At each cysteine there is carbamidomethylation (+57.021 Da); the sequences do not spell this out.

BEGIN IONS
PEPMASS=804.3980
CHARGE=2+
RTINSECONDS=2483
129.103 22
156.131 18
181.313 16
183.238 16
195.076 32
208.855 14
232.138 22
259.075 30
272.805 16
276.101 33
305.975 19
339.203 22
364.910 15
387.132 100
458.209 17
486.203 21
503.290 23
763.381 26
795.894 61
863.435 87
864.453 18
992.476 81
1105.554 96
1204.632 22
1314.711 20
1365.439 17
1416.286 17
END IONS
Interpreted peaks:
232.138: y2
503.290: y5
863.435: y8
992.476: y9
1105.554: y10
1204.632: y11
276.101: b2
259.075: b2-NH3
387.132: b3-NH3
486.203: b4-NH3
Peptide call: QM(+15.99)QVLETCVATVGR (prob. 99%)
Calculated monoisotopic mass: 1606.7807 Da
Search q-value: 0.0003
Stretches of unproven order: Q1-M2, T7-V9, A10-V12, G13-R14

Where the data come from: The biological material was derived from Homo sapiens. The sample: run type: fraction series; material: kidney cortex biopsy, pooled; fraction: gel slice 18. Protease for the digest: trypsin. Instrument used: Q Exactive HF.